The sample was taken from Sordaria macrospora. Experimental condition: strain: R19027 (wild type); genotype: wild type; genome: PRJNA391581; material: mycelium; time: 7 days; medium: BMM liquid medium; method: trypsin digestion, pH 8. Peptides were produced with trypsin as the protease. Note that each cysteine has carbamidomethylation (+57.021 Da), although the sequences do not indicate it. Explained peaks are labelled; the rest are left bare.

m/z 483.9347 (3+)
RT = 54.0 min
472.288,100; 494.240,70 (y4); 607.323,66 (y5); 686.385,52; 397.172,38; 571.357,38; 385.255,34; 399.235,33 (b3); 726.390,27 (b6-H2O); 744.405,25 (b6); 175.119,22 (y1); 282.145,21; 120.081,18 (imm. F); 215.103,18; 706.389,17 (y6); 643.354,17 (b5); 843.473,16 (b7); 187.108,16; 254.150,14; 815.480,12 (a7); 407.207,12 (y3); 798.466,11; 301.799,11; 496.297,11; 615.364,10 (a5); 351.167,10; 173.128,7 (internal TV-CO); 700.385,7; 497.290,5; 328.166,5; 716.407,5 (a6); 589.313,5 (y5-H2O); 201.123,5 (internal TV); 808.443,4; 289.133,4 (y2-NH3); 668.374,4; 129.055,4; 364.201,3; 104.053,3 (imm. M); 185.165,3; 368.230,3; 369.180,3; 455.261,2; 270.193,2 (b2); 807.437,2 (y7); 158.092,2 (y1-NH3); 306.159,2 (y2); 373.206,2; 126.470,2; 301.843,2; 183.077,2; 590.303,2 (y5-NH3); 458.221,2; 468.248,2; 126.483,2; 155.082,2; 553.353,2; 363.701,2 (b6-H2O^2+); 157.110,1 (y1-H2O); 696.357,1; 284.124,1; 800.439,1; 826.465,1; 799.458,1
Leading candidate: RLEPFTVISTMR
Conf.: 99%
PTMs: none
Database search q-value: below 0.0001
Protein: D-3-phosphoglycerate dehydrogenase (SMACR_01573, A0A8S9A2F5)
Taxon: Sordaria macrospora
Precursor neutral mass: 1448.782 Da